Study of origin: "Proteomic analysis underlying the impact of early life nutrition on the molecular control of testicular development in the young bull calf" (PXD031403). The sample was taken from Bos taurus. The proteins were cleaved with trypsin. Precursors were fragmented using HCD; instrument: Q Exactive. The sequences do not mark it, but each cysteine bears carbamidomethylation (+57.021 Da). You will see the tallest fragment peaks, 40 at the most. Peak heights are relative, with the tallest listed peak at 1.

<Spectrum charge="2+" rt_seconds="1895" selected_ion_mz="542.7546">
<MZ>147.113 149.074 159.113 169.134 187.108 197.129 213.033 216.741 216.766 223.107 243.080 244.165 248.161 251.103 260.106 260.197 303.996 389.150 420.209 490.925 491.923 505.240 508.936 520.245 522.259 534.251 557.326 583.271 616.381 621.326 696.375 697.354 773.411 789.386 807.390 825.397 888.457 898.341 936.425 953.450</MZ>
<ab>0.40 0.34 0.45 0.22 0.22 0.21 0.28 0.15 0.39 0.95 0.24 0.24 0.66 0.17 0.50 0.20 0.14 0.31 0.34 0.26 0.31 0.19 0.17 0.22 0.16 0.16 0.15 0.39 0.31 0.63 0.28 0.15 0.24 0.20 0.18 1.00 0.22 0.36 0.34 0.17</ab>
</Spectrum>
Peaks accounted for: 147.113 (y1), 243.080 (b2-NH3), 248.161 (y2), 260.106 (b2), 389.150 (b3), 420.209 (y4), 583.271 (y5), 807.390 (y7-H2O), 825.397 (y7), 936.425 (y8-NH3), 953.450 (y8)
Proposed sequence: MQELYGDTK, 99%
PTMs: none | Chemical formula: C46H73N11O17S | Calculated mass: 1083.4907 Da | Precursor error: +3.7 ppm | Share of listed intensity explained: 36% | Cleavages seen: 7 of 8 | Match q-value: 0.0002 | Protein: 17S U2 SnRNP complex component HTATSF1 (HTATSF1, A0A3Q1ML81) | Residues: 18-26 | Order not shown by the fragments: G6-D7